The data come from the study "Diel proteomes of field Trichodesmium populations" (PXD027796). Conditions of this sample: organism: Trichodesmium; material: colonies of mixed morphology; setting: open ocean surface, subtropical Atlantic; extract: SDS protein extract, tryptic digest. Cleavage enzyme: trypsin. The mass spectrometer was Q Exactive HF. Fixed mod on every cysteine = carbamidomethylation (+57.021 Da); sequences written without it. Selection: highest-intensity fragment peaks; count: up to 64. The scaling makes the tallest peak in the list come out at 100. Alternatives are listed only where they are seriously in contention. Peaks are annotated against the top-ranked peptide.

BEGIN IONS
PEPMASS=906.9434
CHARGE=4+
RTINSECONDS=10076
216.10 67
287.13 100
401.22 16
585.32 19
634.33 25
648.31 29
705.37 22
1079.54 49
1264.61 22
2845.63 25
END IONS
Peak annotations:
mz,ion
634.33,y6
705.37,y7 +A
1079.54,y10 +PNY
1264.61,y12 +QG
216.10,b2 +SQ
287.13,b3 +A
Best hit: SQALIDGAATAVYNKFPYTTTM[Oxidation]QGPNYASTEIGK, 60%; something else, 40%